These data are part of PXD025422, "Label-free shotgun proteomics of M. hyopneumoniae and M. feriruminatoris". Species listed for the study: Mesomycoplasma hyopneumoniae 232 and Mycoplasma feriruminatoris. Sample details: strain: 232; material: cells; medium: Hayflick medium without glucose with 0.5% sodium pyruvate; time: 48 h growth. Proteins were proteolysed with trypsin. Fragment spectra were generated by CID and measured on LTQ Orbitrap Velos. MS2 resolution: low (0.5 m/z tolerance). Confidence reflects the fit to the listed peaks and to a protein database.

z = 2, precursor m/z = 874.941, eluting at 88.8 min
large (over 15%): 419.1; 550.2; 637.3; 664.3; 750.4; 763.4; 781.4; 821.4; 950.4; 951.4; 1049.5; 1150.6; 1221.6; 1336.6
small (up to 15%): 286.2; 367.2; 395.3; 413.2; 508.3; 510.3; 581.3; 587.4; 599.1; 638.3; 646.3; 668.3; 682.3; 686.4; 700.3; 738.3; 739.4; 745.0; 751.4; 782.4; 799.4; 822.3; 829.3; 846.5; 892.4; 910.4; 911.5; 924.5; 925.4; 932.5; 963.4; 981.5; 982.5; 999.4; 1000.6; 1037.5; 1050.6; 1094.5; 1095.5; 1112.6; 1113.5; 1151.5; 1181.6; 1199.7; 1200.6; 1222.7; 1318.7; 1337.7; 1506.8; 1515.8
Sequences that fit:
1. ELGIDATVEALSMGQSK | high
Modified residues: none; Chemical formula: C73H125N19O28S; Explained intensity: 84%; Protein: Pentitol phosphotransferase enzyme II, B component (sgaB, Q600R7); Residues: 29-45; Neutral mass: 1747.867 Da
Peak annotations: b4-H2O 395.3, b4 413.2, y4 419.1, b5-H2O 510.3, y5 550.2, b6-H2O 581.3, b6 599.1, y6 637.3, y6 M+1 638.3, b7-H2O 682.3, b7 700.3, y7 750.4, y7 M+1 751.4, b8-H2O 781.4, b8 799.4, y8 821.4, y8 M+1 822.3, b9-H2O 910.4, b9-H2O M+1 911.5, y9-H2O 932.5, y9 950.4, y9 M+1 951.4, b10-H2O 981.5, b10-H2O M+1 982.5, b10 999.4, b10 M+1 1000.6, y10 1049.5, y10 M+1 1050.6, b11-H2O 1094.5, b11-H2O M+1 1095.5, b11 1112.6, b11 M+1 1113.5, y11 1150.6, y11 M+1 1151.5, b12-H2O 1181.6, b12 1199.7, y12 1221.6, y12 M+1 1222.7, y13 1336.6, y13 M+1 1337.7, y15 1506.8, b15 1515.8